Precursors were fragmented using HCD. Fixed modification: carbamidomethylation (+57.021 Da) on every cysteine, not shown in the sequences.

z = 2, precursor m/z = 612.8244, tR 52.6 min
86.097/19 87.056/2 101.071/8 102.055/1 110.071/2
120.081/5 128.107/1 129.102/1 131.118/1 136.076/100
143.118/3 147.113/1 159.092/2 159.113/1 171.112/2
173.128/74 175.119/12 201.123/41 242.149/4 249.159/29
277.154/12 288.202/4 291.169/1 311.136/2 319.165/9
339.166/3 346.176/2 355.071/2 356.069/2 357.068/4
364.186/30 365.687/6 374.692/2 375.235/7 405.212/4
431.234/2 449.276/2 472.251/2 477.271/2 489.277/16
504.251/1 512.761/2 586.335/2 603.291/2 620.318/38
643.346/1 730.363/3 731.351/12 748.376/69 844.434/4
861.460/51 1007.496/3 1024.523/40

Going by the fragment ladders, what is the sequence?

The precursor at m/z 612.8244, charge 2+, has a neutral mass of 1223.634 Da.

y series, reading in from the C-terminus, initial value water plus a proton (19.018):
y1 175.119: +156.101 = R
y2 288.202: +113.083 = L/I
y3 375.235: +87.033 = S
y4 489.277: +114.042 = N
y5 620.318: +131.041 = M
y6 748.376: +128.058 = Q
y7 861.460: +113.084 = L/I
y8 1024.523: +163.063 = Y
End of the y ladder to MH+: 200.12 = a gap, perhaps L/I + S, or T + V

b ladder, starting at 1.007 for a proton, read from the N-terminus:
b2 201.123: +200.116 = a gap, perhaps L/I + S, or T + V
b3 364.186: +163.063 = Y
b4 477.271: +113.085 = L/I

The steps fix (200.116 Da)YLQMNSLR, where a mass stands for residues that they leave open. Leu and Ile weigh the same, so both are written L.

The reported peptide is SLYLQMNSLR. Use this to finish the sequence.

200.116: SL, 200.116 by calculation
Total: 1223.633 Da calculated, 1223.634 Da from the precursor.

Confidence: 0.99
Labelled peaks: 86.097 = Imm-L/I; 87.056 = Imm-N; 101.071 = Imm-Q; 136.076 = Imm-Y; 173.128 = a2; 175.119 = y1; 201.123 = b2; 242.149 = LQ internal; 249.159 = LY-28 internal; 277.154 = LY internal; 288.202 = y2; 346.176 = b3-18; 364.186 = b3; 365.687 = y6-18^2; 374.692 = y6^2; 375.235 = y3; 405.212 = YLQ internal; 431.234 = y7^2; 449.276 = a4; 472.251 = y4-17; 477.271 = b4; 489.277 = y4; 504.251 = y8-17^2; 512.761 = y8^2; 603.291 = y5-17; 620.318 = y5; 730.363 = y6-18; 731.351 = y6-17; 748.376 = y6; 844.434 = y7-17; 861.460 = y7; 1007.496 = y8-17; 1024.523 = y8